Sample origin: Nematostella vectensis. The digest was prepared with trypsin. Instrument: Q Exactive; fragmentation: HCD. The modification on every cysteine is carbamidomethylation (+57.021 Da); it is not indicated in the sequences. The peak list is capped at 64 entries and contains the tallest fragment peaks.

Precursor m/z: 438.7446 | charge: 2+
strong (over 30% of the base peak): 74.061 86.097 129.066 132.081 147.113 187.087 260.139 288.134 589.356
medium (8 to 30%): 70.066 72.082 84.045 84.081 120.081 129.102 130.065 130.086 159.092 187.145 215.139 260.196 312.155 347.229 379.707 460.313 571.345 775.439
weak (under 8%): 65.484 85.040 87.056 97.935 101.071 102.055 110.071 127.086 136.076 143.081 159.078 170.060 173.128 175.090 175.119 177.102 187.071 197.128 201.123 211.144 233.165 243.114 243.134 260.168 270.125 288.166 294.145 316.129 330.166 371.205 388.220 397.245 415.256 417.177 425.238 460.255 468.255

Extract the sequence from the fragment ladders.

Neutral mass 875.475 Da (precursor m/z 438.7446, 2+).

y fragments, read from the C-terminus, starting with one water and one proton (19.018):
y1 147.113: +128.095 = K
y2 260.196: +113.083 = L/I
y3 347.229: +87.033 = S
y4 460.313: +113.084 = L/I
y5 589.356: +129.043 = E
y6 775.439: +186.083 = W
Subtracting the last y ion from MH+: 101.04 = T

From the N-terminus, the b series, with one proton (1.007) as its origin:
b2 288.134: +287.127 = a gap, perhaps M + R, or T + W
b3 417.177: +129.043 = E

The peptide in the match is TWEISIK, at 875.475 Da by calculation. Caveat: nothing in these steps tells L from I.

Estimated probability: 99%
Assigned peaks:
ion	m/z
a2	260.139
y5	589.356
L/I immonium	86.097
a1	74.061
b2	288.134
y1	147.113
y3	347.229
y6-NH3 2+	379.707
y4	460.313
E-H2O immonium	84.045
y1-H2O	129.102
internal-EIS-H2O	312.155
W immonium	159.092
y1-NH3	130.086
y5-H2O	571.345
K-NH3 immonium	84.081
y2	260.196
internal-EI-CO	215.139
y6	775.439
internal-EIS	330.166
internal-EI	243.134
E immonium	102.055
internal-IS-CO	173.128
b2-H2O	270.125
b3	417.177
internal-IS	201.123
y6 2+	388.220
internal-WE	316.129